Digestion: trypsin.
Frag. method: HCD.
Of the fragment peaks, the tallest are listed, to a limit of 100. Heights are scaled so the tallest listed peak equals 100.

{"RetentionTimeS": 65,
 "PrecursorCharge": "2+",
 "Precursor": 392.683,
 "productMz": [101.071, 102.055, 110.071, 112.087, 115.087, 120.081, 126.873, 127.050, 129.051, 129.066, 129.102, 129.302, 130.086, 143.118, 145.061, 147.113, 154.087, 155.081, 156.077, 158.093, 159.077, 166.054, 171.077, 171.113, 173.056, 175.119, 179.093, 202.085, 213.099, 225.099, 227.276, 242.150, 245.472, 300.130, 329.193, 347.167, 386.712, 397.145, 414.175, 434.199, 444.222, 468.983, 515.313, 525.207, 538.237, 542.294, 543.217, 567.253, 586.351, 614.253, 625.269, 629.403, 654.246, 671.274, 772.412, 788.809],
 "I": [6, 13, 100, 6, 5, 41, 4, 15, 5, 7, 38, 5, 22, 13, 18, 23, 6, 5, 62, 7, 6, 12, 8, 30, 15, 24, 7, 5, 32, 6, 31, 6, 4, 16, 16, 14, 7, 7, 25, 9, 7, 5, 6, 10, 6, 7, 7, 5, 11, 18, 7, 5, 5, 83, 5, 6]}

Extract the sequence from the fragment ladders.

For precursor m/z 392.683 and charge 2+: neutral mass 783.351 Da.

y ladder (C-terminus first), start = water + proton (19.018):
y1 156.077: +137.059 = H
y2 213.099: +57.022 = G
y3 300.130: +87.031 = S
y4 414.175: +114.045 = N
y5 543.217: +129.042 = E
y6 614.253: +71.036 = A
y7 671.274: +57.021 = G
Step from the final y ion to the whole peptide (MH+): 113.08 = L/I

Beginning at a proton (1.007), read the b ions from the N-terminus:
b2 171.113: +170.106 = a gap consistent with A + V, or G + L/I
b3 242.150: +71.037 = A

The match is IGAENSGH (calculated mass 783.351 Da). Telling L from I takes more than these masses.

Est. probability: 99%
Matched peaks: 156.077 (y1), 213.099 (y2), 300.130 (y3), 414.175 (y4), 543.217 (y5), 614.253 (y6), 671.274 (y7), 171.113 (b2), 242.150 (b3), 397.145 (y4-NH3), 525.207 (y5-H2O), 654.246 (y7-NH3), 143.118 (a2), 101.071 (internal GA-CO), 127.050 (internal SG-H2O), 129.066 (internal GA), 145.061 (internal SG), 102.055 (imm E), 110.071 (imm H)